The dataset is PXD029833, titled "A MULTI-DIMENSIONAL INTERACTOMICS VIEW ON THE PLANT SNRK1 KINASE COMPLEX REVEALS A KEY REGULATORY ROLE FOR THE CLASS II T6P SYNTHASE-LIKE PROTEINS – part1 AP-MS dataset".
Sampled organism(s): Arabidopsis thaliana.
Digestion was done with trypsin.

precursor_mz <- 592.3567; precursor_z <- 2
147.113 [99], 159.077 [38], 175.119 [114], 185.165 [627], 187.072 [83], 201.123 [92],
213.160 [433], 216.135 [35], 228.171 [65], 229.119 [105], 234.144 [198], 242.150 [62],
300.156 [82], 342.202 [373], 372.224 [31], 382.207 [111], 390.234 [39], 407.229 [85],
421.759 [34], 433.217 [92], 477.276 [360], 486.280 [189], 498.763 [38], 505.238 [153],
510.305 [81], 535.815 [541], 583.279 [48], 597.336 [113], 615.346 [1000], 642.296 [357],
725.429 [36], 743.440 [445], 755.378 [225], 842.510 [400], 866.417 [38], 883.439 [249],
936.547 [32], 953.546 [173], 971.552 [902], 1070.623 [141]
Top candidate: IVEVKPQGVSK
Reliability: 99%
PTMs: none; Calculated monoisotopic mass: 1182.6972 Da; Mass error: +1.4 ppm; Matched intensity: 79%; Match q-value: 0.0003; Measured neutral mass: 1182.699 Da; Peptide ends: one end was not made by the enzyme
Peak assignments: y1 147.11, y2 234.14, y4 390.23, y6 615.35, y7 743.44, y7++ 372.22, y8 842.51, y8++ 421.76, y9 971.55, y9++ 486.28, y10 1070.62, y10++ 535.82, b2 213.16, b3 342.20, y2-H2O 216.14, y6-H2O 597.34, y7-H2O 725.43, y9-H2O 953.55, y9-H2O++ 477.28, a2 185.17, internal VE-CO 201.12, internal VK 228.17, internal VE 229.12, internal PQGV 382.21